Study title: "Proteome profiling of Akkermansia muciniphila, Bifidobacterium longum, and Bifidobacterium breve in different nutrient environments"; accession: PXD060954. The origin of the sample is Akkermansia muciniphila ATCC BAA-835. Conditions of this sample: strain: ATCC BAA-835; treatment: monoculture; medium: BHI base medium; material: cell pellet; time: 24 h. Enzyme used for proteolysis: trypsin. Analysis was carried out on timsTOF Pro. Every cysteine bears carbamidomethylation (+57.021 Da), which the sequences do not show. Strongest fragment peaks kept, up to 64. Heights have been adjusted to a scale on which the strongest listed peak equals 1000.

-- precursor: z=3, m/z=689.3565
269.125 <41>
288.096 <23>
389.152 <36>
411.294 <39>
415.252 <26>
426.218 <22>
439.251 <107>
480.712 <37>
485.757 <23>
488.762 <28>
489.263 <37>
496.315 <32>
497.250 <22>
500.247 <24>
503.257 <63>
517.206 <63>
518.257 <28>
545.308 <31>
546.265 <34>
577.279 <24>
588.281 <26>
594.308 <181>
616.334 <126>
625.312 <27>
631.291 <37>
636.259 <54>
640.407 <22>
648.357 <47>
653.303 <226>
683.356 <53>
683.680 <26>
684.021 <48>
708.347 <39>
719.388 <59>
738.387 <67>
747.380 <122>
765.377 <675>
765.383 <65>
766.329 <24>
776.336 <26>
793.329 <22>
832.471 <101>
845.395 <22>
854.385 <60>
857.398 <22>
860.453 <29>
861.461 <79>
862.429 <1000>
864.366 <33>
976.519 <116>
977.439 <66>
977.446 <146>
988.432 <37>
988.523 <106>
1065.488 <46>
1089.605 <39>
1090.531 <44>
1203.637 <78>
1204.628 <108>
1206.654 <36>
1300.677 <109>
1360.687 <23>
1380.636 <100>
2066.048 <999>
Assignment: RADYFLPLLDPGNPAHNR, very high
Modifications: none | Monoisotopic mass: 2065.0494 Da | Precursor error: -0.8 ppm | Share of listed intensity explained: 68% | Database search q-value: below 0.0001 | Protein match: Glycosyltransferase (Amuc_0944, B2UQP1) | Location: 283-300
Fragment assignments: y3 at 426.22 | y4 at 497.25 | y5 at 594.31 | y6 at 708.35 | y7 at 765.38 | y8 at 862.43 | y9 at 977.45 | y10 at 1090.53 | y11 at 1203.64 | y12 at 1300.68 | b5 at 653.30 | b8 at 976.52 | b8²⁺ at 488.76 | b9 at 1089.61 | b9²⁺ at 545.31 | b10 at 1204.63 | y5-NH3 at 577.28 | y8-NH3 at 845.40 | y9-NH3²⁺ at 480.71 | p-H2O³⁺ at 683.36 | p-NH3³⁺ at 683.68 | p at 2066.05 | internal PGN at 269.13 | internal PLLD at 439.25
Likely co-fragmented peptide: DLCQLMLADAAR [z=2] - y5 at 503.26 | b4 at 517.21 | y6 at 616.33 | y7 at 747.38 | y9 at 988.52